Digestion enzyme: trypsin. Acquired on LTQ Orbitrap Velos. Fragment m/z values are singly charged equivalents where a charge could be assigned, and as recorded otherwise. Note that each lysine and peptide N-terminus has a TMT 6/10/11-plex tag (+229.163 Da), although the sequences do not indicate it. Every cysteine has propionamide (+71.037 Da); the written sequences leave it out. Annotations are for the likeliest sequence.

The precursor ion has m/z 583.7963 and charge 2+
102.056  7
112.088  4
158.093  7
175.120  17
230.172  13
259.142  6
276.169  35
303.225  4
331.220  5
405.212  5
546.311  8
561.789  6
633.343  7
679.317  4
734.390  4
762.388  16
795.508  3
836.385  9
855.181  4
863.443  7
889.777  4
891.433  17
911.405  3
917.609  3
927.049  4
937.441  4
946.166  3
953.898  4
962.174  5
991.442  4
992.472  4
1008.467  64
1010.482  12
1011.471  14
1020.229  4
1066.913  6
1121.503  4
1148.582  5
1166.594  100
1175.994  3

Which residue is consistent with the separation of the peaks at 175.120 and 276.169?
The residue mass of threonine (T) is 101.048, which matches the gap of 101.049.

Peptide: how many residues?
Number of residues: 8.

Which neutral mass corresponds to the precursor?
Taking the proton mass 1.00728 off the m/z and then multiplying by 2 gives 1165.578 Da.

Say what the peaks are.
175.12 = y(1) +R, 276.17 = y(2) +T, 405.21 = y(3) +E, 836.39 = y(7), 331.22 = b(1) +T, 546.31 = b(3) +SQ, 633.34 = b(4) +S, 762.39 = b(5) +E, 891.43 = b(6) +E, 992.47 = b(7) +T, 158.09 = y(1)-NH3, 259.14 = y(2)-NH3, 303.23 = a(1), 734.39 = a(5), 1166.59 = prec, 102.06 = imm(E), 112.09 = imm(R-NH3), 230.17 = whole tag

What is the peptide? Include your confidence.
TSQSEETR
Confidence: 99%

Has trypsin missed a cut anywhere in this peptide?
None were missed.

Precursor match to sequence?
The theoretical value, m/z 583.7962, yields a relative error of +0.2 ppm.

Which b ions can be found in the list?
b1, b3, b4, b5, b6 and b7.